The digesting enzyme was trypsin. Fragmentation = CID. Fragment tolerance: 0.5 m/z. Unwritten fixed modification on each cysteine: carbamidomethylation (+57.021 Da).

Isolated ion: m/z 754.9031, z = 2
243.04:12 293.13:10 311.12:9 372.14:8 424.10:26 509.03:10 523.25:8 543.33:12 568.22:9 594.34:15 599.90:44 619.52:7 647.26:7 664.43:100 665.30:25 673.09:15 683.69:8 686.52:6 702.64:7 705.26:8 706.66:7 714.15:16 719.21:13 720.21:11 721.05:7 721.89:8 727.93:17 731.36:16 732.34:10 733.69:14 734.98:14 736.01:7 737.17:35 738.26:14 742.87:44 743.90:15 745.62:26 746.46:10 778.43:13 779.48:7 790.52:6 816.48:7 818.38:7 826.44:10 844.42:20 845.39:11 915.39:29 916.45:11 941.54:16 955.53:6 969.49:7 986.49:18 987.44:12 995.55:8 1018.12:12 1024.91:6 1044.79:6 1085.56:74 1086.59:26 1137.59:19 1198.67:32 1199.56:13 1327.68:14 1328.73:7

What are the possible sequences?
{"VGSGAPVYLAAVLEY": "high, 99%"}

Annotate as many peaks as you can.
1085.56 = b12 | 1198.67 = b13 | 915.39 = b10 | 1086.59 = b12 isotope | 424.10 = y3 | 665.30 = y6 | 844.42 = b9 | 1137.59 = y10 | 986.49 = b11 | 941.54 = y8 | 731.36 = b8 | 594.34 = y5 | 1327.68 = b14 | 1199.56 = b13 isotope | 778.43 = y7 | 987.44 = b11 isotope | 916.45 = b10 isotope | 845.39 = b9 isotope | 826.44 = b9-H2O | 293.13 = y2-H2O | 311.12 = y2 | 568.22 = b7 | 372.14 = b5 | 523.25 = y4 | 1328.73 = b14 isotope | 647.26 = y6-H2O | 816.48 = a9 | 779.48 = y7 isotope | 969.49 = b11-NH3